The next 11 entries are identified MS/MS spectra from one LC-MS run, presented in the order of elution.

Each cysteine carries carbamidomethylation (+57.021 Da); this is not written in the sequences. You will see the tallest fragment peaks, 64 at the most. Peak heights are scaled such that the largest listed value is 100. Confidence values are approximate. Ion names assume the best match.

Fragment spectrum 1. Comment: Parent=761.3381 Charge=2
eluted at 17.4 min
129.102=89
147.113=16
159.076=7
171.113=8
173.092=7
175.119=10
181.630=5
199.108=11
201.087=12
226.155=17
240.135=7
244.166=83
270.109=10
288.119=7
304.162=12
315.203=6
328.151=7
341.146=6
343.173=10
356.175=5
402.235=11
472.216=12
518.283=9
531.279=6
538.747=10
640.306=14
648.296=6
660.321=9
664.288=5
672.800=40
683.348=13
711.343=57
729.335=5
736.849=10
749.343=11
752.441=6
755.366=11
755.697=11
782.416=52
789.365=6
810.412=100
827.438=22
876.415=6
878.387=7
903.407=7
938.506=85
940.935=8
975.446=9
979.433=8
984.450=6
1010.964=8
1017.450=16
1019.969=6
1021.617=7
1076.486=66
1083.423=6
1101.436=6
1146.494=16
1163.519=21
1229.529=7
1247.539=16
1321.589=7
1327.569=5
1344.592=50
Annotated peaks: {"y1": 175.119, "y2": 304.162, "y5": 648.296, "y6": 749.343, "y7": 878.387, "y8": 979.433, "y9": 1076.486, "y9++": 538.747, "y10": 1163.519, "y12": 1321.589, "b2": 201.087, "b3": 288.119, "y10-NH3": 1146.494, "b3-H2O": 270.109, "b4-H2O": 341.146, "a2": 173.092}
Top hit: AESASPTETTQDER, 0.99
Precursor error: +1.7 ppm | Bond coverage: 10 of 13 | Measured neutral mass: 1520.662 Da

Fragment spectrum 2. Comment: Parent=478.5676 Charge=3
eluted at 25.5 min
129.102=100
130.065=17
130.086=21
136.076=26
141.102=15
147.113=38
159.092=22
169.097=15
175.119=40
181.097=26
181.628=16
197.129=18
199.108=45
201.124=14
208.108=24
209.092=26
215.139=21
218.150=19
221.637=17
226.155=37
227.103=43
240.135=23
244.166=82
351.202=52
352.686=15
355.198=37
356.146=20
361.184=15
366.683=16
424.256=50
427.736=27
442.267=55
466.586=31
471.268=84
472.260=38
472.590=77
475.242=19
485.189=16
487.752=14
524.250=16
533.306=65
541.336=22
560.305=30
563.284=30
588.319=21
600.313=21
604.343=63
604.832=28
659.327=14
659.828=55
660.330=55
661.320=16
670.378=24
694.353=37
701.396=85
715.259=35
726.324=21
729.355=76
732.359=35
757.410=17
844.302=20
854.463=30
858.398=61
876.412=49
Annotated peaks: {"y1": 147.113, "y2": 218.150, "y5": 560.305, "y1-H2O": 129.102, "y1-NH3": 130.086, "y2-NH3": 201.124, "b6-NH3": 726.324, "Imm-Y": 136.076}
Top hit: QLYHNSMNEVAK, 0.90
Precursor error: +2.8 ppm | Bond coverage: 3 of 11 | Measured neutral mass: 1432.681 Da
Further peaks fit a co-eluting peptide: QPPKEPSEVPTPK (3+, m/z 478.59): y2 244.166, y4 442.267, y5 541.336, y6 670.378, y7 757.410, y8 854.463

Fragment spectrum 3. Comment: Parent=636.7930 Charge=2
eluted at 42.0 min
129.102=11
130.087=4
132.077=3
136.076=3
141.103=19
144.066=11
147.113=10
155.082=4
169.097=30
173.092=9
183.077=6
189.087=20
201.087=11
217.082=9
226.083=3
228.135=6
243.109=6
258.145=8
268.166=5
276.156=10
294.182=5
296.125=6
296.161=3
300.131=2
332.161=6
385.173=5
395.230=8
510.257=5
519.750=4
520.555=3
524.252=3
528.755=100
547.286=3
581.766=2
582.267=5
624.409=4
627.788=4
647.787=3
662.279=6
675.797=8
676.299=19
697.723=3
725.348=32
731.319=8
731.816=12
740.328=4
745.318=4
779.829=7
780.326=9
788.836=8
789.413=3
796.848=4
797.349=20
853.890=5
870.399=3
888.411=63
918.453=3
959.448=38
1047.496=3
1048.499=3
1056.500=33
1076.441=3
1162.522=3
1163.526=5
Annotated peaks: {"y1": 147.113, "y2": 294.182, "y3": 395.230, "y4": 510.257, "y6": 725.348, "y7": 888.411, "y8": 959.448, "y9": 1056.500, "y9++": 528.755, "b2": 217.082, "b4": 385.173, "y1-H2O": 129.102, "y1-NH3": 130.087, "y7-H2O": 870.399, "y9-H2O++": 519.750, "b3-H2O": 296.125, "b7-H2O": 745.318, "a2": 189.087, "precursor-H2O++": 627.788, "int PA-CO": 141.103, "int PA": 169.097, "int PAY": 332.161, "int PAYSQD": 662.279, "Imm-Y": 136.076}
Top hit: DTPAYSQDTFK, 0.99
Precursor error: +3.5 ppm | Bond coverage: 8 of 10 | Measured neutral mass: 1271.571 Da
Further peaks fit a co-eluting peptide: EAINQGMDEELERDEK (3+, m/z 635.96): b2 201.087, y2 276.156, y4 547.286, y6 789.413, y7 918.453, y8 1047.496, y9 1162.522

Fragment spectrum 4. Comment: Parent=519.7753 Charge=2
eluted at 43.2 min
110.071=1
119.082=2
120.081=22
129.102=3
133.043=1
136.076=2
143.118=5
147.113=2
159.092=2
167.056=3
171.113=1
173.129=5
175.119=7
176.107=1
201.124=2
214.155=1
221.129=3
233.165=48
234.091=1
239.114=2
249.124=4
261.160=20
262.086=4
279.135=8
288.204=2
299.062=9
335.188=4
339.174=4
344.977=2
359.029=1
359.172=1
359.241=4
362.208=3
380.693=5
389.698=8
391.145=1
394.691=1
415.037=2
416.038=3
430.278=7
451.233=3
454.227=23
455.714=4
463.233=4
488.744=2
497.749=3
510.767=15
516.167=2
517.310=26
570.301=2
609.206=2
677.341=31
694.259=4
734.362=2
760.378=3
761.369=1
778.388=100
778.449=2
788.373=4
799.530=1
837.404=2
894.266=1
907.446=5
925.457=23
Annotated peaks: {"y1": 175.119, "y2": 288.204, "y3": 359.241, "y4": 430.278, "y5": 517.310, "y6": 677.341, "y6++": 339.174, "y7": 778.388, "y7++": 389.698, "y8": 925.457, "y8++": 463.233, "b2": 261.160, "b3": 362.208, "y7-H2O": 760.378, "y7-NH3": 761.369, "y7-H2O++": 380.693, "y8-H2O": 907.446, "y8-H2O++": 454.227, "a2": 233.165, "precursor-H2O++": 510.767, "int FT-CO": 221.129, "int TC-CO": 234.091, "int FT": 249.124, "int TC": 262.086, "Imm-F": 120.081, "Imm-C(cam)": 133.043}
Top hit: IFTCSAALR, 0.99
Precursor error: +3.1 ppm | Bond coverage: 8 of 8 | Measured neutral mass: 1037.536 Da

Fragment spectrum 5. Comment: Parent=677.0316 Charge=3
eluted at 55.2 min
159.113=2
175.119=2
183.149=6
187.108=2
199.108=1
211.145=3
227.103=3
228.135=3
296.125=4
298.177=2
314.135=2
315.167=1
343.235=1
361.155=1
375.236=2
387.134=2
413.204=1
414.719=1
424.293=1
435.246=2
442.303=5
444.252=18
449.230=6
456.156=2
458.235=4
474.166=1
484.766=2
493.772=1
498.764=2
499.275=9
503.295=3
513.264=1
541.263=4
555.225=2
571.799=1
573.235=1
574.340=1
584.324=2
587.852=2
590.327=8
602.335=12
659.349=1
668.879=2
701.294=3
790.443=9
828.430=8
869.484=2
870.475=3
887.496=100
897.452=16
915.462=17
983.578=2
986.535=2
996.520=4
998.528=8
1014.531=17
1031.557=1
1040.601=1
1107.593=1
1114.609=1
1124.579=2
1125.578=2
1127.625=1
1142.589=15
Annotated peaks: {"y1": 175.119, "y3": 375.236, "y4": 503.295, "y5": 590.327, "y7": 790.443, "y8": 887.496, "y8++": 444.252, "b3": 343.235, "b4": 442.303, "b5": 602.335, "b7": 828.430, "b7++": 414.719, "b8": 915.462, "b8++": 458.235, "b9": 1014.531, "b10": 1142.589, "b10++": 571.799, "y6-H2O": 659.349, "y8-H2O": 869.484, "y8-NH3": 870.475, "y8-H2O++": 435.246, "y9-NH3": 998.528, "y9-H2O++": 499.275, "b4-H2O": 424.293, "b5-H2O": 584.324, "b8-H2O": 897.452, "b8-H2O++": 449.230, "b9-H2O": 996.520, "b9-H2O++": 498.764, "b10-H2O": 1124.579, "a5": 574.340, "a9": 986.535, "int SV-CO": 159.113, "int PL-CO": 183.149, "int SV": 187.108, "int PE-CO": 199.108, "int PL": 211.145, "int PE": 227.103, "int VQ": 228.135, "int PES-H2O": 296.125, "int PLS": 298.177, "int PES": 314.135, "int SVQ": 315.167, "int TVC": 361.155, "int CPE": 387.134, "int PESV": 413.204, "int CPES": 474.166, "int PESVQ": 541.263, "b10-H2O iso1": 1125.578}
Top hit: KLTVCPESVQPLSSQSLR, 0.99
Precursor error: +2.8 ppm | Bond coverage: 12 of 17 | Measured neutral mass: 2028.073 Da

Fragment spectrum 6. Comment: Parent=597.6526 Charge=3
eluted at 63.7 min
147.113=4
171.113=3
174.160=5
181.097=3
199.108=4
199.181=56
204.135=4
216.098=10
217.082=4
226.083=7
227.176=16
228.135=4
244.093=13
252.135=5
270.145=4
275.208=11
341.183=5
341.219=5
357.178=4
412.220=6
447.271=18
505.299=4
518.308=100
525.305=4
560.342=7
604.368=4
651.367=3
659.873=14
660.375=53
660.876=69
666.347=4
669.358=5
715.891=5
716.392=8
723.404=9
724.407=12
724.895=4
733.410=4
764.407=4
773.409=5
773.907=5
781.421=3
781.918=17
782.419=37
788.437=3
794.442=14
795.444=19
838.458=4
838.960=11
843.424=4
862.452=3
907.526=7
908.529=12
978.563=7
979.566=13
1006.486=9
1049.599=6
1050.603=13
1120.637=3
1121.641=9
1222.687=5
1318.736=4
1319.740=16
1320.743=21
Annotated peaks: {"y1": 147.113, "y2": 204.135, "y5": 505.299, "y6": 604.368, "y7": 733.410, "y8": 862.452, "b2": 217.082}
Top hit: TDLGKVDVTEEVSTLGK, 0.90
Precursor error: +2.8 ppm | Bond coverage: 7 of 16 | Measured neutral mass: 1789.936 Da

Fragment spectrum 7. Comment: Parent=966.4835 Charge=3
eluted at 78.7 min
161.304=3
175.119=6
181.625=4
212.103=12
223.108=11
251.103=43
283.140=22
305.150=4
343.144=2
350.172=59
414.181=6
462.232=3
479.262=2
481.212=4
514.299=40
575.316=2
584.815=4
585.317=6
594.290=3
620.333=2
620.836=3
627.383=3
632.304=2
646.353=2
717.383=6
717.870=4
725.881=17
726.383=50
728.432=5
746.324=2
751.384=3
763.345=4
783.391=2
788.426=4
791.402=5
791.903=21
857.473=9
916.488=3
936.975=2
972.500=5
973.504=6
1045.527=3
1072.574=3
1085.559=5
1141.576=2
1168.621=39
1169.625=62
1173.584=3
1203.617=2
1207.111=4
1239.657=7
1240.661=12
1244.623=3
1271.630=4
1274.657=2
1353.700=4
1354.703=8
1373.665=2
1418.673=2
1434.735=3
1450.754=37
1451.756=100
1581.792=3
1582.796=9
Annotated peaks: {"y1": 175.119, "y4": 462.232, "y5": 575.316, "y6": 646.353, "y7": 717.383, "y8": 788.426, "y9": 916.488, "y10": 1045.527, "y11": 1173.584, "y12": 1244.623, "y13": 1373.665, "y14++": 751.384, "y20++": 1085.559, "y4-NH3++": 223.108}
Top hit: LDQENQGLQEQLKEAQEQAAALGTER, 0.90
Precursor error: +4.3 ppm | Bond coverage: 13 of 25 | Measured neutral mass: 2896.429 Da
Further peaks fit a co-eluting peptide: SYVMPNAPVDETIPLER (2+, m/z 965.98): b2 251.103, b3 350.172, b4 481.212, y4 514.299, y5 627.383, y6 728.432, b7 763.345, y7 857.473, y8 972.500, y10 1168.621, y11 1239.657, y12 1353.700, y13 1450.754, y14 1581.792

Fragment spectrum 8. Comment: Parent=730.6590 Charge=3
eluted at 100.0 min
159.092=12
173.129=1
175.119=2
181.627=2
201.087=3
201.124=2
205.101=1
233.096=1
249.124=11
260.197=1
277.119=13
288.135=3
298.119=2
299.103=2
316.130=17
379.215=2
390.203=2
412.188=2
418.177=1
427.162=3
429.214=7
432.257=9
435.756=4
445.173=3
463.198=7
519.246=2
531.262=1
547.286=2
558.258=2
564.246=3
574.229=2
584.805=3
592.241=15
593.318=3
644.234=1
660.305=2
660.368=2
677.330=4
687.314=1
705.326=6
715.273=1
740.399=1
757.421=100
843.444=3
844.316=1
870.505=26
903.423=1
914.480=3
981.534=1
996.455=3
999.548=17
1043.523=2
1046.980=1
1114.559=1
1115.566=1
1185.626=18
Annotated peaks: {"y2": 260.197, "y6": 843.444, "y7": 914.480, "y8": 1043.523, "y9": 1114.559, "b2": 233.096, "a2": 205.101, "y9 iso1": 1115.566}
Top hit: MTPGCEAEAEAEAICYFIK, 0.90
Precursor error: +3.3 ppm | Bond coverage: 6 of 18 | Measured neutral mass: 2188.955 Da
Further peaks fit a co-eluting peptide: FEWELPLDGSLR (2+, m/z 731.37): y1 175.119, b2 277.119, y4 432.257, b3 463.198, y5 547.286, b4 592.241, y6 660.368, b5 705.326, y7 757.421, y8 870.505, y9 999.548, y10 1185.626

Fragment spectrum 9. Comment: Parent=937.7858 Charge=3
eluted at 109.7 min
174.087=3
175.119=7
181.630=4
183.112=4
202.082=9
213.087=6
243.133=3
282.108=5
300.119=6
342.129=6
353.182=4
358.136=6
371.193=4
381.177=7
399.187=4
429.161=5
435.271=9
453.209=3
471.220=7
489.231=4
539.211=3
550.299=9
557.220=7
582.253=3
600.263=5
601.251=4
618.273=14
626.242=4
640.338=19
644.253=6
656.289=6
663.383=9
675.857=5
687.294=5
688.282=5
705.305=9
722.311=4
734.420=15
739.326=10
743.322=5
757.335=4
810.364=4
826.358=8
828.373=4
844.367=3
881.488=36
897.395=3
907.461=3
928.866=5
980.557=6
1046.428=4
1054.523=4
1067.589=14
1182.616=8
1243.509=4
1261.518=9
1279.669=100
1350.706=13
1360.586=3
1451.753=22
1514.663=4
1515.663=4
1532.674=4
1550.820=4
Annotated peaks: {"y1": 175.119, "y3": 435.271, "y4": 550.299, "y5": 663.383, "y6": 734.420, "y7": 881.488, "y8": 980.557, "y9": 1067.589, "y10": 1182.616, "y11": 1279.669, "y11++": 640.338, "y12": 1350.706, "y12++": 675.857, "y13": 1451.753, "y14": 1550.820, "b2": 202.082, "b5": 489.231, "b6": 618.273, "b7": 705.305, "b10": 1046.428, "b12": 1261.518, "b13": 1360.586, "b15": 1532.674, "b4-H2O": 358.136, "b5-H2O": 471.220, "b6-H2O": 600.263, "b6-NH3": 601.251, "b7-H2O": 687.294, "b7-NH3": 688.282, "b12-H2O": 1243.509, "b15-H2O": 1514.663, "a2": 174.087, "int PD": 213.087, "int LE": 243.133, "int PDS-H2O": 282.108, "int PDS": 300.119, "int PED": 342.129, "int PDSV": 399.187, "int SPED": 429.161, "int PEDSQ": 557.220, "int PEDSQV": 656.289, "b15-H2O iso1": 1515.663}
Top hit: NSSSLESPEDSQVTAPDSVFALDFLR, 0.99
Precursor error: +3.9 ppm | Bond coverage: 18 of 25 | Measured neutral mass: 2810.336 Da

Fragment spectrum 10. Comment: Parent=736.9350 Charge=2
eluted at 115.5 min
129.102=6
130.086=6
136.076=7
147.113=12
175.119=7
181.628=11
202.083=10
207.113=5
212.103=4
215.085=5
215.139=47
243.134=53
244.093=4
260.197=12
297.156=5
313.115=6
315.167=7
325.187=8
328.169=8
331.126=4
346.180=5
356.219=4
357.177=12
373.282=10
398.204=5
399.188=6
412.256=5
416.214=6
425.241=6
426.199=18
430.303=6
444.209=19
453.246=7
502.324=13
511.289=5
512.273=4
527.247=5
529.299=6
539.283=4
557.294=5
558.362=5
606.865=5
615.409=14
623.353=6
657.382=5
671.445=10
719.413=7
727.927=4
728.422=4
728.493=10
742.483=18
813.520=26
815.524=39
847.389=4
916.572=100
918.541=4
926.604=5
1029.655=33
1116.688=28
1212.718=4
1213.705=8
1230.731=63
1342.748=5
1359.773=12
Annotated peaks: {"y1": 147.113, "y2": 260.197, "y3": 373.282, "y4": 502.324, "y5": 615.409, "y6": 728.493, "y7": 815.524, "y8": 916.572, "y9": 1029.655, "y10": 1116.688, "y11": 1230.731, "y12": 1359.773, "b2": 243.134, "b3": 357.177, "b4": 444.209, "b5": 557.294, "y1-H2O": 129.102, "y1-NH3": 130.086, "y11-H2O": 1212.718, "y11-NH3": 1213.705, "y11-H2O++": 606.865, "y12-NH3": 1342.748, "b4-H2O": 426.199, "b5-H2O": 539.283, "a2": 215.139, "a4": 416.214, "a5": 529.299, "precursor-H2O++": 727.927, "precursor-NH3++": 728.422, "int NS": 202.083, "int EN": 244.093, "int NSL-H2O": 297.156, "int ENS-H2O": 313.115, "int NSL": 315.167, "int ENS": 331.126, "int LLE": 356.219}
Top hit: IENSLTSLLELLK, 0.99
Precursor error: +3.9 ppm | Bond coverage: 12 of 12 | Measured neutral mass: 1471.855 Da
Further peaks fit a co-eluting peptide: MTLVASEDYGDTLAAIQGLLK (3+, m/z 737.06): b3 346.180, y4 430.303, y5 558.362, y6 671.445, y7 742.483, y8 813.520, b8 847.389, y9 926.604

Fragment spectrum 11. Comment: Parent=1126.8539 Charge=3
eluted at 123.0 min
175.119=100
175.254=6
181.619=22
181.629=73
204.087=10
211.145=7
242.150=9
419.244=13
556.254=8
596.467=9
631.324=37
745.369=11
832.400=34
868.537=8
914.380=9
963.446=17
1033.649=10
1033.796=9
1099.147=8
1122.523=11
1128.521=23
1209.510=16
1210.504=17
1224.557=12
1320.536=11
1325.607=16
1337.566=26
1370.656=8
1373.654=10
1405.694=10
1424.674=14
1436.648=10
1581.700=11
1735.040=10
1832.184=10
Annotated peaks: {"y1": 175.119, "y3": 419.244, "y5": 631.324, "y6": 745.369, "y7": 832.400, "y8": 963.446, "y10": 1209.510, "y11": 1337.566, "y12": 1436.648, "b2": 242.150, "y11-NH3": 1320.536, "b5-H2O": 556.254, "b8-NH3": 914.380, "int PL": 211.145, "y10 iso1": 1210.504}
Top hit: QLMSNPEMLSQIMDNPLVQDMMSNPDLMR, 0.90
Precursor error: +4.2 ppm | Bond coverage: 10 of 28 | Measured neutral mass: 3377.540 Da

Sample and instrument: This sample is of Cricetulus griseus origin. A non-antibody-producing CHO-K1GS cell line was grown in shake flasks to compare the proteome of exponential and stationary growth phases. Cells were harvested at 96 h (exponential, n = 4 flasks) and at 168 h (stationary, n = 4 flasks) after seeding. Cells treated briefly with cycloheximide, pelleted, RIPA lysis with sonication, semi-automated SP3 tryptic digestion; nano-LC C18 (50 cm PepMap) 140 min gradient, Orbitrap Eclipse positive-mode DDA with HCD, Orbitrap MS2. Digested with trypsin. Acquisition: HCD on Orbitrap Eclipse.